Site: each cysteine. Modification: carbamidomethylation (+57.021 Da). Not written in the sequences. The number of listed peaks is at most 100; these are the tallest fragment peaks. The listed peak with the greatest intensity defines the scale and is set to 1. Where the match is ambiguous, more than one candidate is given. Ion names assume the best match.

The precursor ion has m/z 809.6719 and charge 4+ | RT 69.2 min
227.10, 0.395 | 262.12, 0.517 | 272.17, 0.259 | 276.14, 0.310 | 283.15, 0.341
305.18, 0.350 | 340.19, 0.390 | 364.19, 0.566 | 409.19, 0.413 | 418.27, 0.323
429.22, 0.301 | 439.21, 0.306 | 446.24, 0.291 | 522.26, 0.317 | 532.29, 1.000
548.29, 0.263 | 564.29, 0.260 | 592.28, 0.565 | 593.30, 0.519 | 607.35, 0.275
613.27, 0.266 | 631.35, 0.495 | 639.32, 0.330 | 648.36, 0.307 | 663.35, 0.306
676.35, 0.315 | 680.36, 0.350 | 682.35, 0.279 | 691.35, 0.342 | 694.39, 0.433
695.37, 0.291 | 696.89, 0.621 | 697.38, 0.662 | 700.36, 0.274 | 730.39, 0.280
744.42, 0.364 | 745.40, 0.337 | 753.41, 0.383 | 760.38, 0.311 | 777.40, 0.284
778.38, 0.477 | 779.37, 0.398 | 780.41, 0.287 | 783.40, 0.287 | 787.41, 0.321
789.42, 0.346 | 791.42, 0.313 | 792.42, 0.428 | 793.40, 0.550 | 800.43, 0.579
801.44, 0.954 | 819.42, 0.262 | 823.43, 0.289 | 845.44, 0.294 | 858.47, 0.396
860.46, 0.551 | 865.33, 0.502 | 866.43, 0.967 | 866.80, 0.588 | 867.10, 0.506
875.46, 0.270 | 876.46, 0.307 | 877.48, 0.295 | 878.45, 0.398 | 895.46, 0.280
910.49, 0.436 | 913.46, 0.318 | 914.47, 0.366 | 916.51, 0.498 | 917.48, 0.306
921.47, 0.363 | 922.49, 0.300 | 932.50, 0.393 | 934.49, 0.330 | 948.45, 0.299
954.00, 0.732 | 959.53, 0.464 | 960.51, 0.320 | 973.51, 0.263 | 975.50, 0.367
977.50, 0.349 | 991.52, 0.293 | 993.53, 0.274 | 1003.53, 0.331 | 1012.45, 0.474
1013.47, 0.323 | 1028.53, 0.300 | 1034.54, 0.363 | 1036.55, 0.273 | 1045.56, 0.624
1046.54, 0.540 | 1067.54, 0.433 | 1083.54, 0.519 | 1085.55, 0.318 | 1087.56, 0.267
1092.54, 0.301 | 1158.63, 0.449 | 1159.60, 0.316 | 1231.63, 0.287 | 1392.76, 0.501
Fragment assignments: 305.18 -> y3 | 418.27 -> y4 | 916.51 -> y10 | 1045.56 -> y11 | 1158.63 -> y12 | 648.36 -> y13++ | 1392.76 -> y14 | 696.89 -> y14++ | 753.41 -> y15++ | 910.49 -> y18++ | 954.00 -> y19++ | 1003.53 -> y20++ | 866.43 -> y25+++ | 364.19 -> b3 | 639.32 -> b5 | 1067.54 -> b9 | 1028.53 -> y11-NH3 | 744.42 -> y15-H2O++ | 1087.56 -> b19-NH3++ | 429.22 -> int. PPSF | 592.28 -> int. PPSFY | 691.35 -> int. PPSFYV
Best candidate: SIYFQPPSFYVSAQDLPHIEN[+0.9840]GGVAVLTGK
Match confidence: 0.75
Could also be: none found

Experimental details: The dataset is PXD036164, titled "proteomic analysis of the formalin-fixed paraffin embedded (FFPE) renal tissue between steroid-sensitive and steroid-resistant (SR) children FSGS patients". The sample is from Homo sapiens. Recorded for this sample: material: kidney biopsy, formalin-fixed paraffin-embedded; clinical group: focal segmental glomerulosclerosis (children). Enzyme used for proteolysis: trypsin. Precursors were fragmented using HCD; instrument: Q Exactive HF.